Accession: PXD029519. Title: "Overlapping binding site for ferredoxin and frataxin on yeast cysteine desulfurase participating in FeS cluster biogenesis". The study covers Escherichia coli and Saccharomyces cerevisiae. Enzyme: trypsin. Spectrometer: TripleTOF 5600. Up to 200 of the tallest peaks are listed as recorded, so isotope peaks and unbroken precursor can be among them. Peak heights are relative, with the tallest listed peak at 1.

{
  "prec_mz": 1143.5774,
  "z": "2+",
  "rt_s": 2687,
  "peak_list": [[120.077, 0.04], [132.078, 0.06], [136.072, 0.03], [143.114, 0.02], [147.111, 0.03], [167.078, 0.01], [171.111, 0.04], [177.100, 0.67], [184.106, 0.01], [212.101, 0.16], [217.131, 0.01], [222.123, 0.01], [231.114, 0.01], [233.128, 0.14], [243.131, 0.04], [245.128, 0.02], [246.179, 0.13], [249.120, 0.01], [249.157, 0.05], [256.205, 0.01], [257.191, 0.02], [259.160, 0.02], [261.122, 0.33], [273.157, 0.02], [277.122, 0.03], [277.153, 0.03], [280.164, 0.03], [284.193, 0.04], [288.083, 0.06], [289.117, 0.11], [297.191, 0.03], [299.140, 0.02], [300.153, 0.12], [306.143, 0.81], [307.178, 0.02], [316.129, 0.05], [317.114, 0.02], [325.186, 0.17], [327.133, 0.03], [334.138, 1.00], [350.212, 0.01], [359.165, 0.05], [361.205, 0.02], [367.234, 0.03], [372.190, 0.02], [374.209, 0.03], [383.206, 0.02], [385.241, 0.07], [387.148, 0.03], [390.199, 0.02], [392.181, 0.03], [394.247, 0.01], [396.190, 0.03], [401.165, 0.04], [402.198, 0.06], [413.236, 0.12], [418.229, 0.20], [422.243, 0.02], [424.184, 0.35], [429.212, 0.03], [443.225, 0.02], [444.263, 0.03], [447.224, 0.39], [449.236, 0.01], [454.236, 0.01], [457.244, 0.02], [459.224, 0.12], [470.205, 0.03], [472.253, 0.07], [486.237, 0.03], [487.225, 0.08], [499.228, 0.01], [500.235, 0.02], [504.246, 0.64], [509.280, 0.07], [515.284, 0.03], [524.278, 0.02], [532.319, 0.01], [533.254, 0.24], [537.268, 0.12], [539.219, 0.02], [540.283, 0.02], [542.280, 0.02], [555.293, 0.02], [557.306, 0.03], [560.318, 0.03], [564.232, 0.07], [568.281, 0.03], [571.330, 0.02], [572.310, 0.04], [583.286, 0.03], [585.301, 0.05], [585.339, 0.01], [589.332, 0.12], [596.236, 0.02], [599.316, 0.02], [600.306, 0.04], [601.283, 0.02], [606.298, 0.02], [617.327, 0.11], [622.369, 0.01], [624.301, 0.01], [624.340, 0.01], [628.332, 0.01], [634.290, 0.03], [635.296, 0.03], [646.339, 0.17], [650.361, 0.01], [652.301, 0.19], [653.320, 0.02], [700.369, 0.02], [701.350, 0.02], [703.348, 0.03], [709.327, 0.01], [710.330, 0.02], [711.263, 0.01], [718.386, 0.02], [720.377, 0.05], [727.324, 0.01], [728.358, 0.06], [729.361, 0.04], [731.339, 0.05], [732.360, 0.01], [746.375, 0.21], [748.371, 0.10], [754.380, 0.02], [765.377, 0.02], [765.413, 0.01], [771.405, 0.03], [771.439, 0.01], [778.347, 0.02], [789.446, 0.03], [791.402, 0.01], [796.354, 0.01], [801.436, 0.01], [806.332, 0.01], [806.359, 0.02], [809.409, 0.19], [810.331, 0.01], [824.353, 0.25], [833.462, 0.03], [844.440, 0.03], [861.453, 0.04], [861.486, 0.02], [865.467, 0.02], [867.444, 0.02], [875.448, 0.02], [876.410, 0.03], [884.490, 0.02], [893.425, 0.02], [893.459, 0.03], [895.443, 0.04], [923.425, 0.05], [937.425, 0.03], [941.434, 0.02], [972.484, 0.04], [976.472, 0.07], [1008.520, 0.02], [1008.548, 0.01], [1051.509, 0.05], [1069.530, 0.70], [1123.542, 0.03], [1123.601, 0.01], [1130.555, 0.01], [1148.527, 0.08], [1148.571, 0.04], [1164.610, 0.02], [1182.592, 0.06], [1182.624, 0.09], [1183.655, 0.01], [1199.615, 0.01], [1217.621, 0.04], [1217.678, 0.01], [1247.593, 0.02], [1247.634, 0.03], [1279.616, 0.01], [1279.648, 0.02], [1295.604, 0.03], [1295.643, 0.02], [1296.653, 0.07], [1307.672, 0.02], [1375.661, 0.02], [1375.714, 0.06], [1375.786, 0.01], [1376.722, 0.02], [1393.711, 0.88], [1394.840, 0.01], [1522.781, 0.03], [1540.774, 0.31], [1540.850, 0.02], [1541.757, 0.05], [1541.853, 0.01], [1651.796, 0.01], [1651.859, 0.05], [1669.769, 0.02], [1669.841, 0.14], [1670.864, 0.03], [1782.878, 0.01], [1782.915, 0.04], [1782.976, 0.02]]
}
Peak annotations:
m/z 147.111: y1 +K
m/z 246.179: y2 +V
m/z 361.205: y3 +D
m/z 418.229: y4 +G
m/z 533.254: y5 +D
m/z 646.339: y6 +I
m/z 809.409: y7 +Y
m/z 972.484: y8 +Y
m/z 1069.530: y9 +P
m/z 1182.592: y10 +L
m/z 1296.653: y11 +N
m/z 1393.711: y12 +P
m/z 1540.774: y13 +F
m/z 1669.841: y14 +E
m/z 1782.915: y15 +L
m/z 334.138: b2 +(cam)-FE
m/z 447.224: b3 +L
m/z 504.246: b4 +G
m/z 617.327: b5 +L
m/z 746.375: b6 +E
m/z 893.425: b7 +F
m/z 1217.621: b10 +PNL
m/z 628.332: y6-H2O
m/z 791.402: y7-H2O
m/z 1051.509: y9-H2O
m/z 1164.610: y10-H2O
m/z 583.286: y10-NH3²⁺
m/z 1279.616: y11-NH3
m/z 1375.714: y12-H2O
m/z 1522.781: y13-H2O
m/z 1651.796: y14-H2O
m/z 316.129: b2-H2O
m/z 429.212: b3-H2O
m/z 486.237: b4-H2O
m/z 599.316: b5-H2O
m/z 728.358: b6-H2O
m/z 875.448: b7-H2O
m/z 1199.615: b10-H2O
m/z 177.100: a1
m/z 306.143: a2
m/z 589.332: a5
m/z 171.111: internal LG
m/z 212.101: internal PN
m/z 233.128: internal PY-CO
m/z 245.128: internal FP
m/z 261.122: internal PY
m/z 277.153: internal YI
m/z 288.083: internal DGD
m/z 299.140: internal YY-CO
m/z 300.153: internal ELG
m/z 325.186: internal PNL
m/z 327.133: internal YY
m/z 374.209: internal LPY
m/z 392.181: internal YID
m/z 401.165: internal IDGD
m/z 422.243: internal PNLP
m/z 424.184: internal PYY
m/z 472.253: internal FPNL
m/z 537.268: internal LPYY
m/z 585.301: internal PNLPY
m/z 652.301: internal PYYID
m/z 748.371: internal PNLPYY
m/z 729.361: b6-H2O 13C
m/z 1376.722: y12-H2O 13C
Sequence: (cam)-FELGLEFPNLPYYIDGDVK (0.50) / FE(cam)LGLEFPNLPYYIDGDVK (0.20) / something unlisted (0.30)
The peaks do not settle the modification site.
Measured neutral mass: 2285.140 Da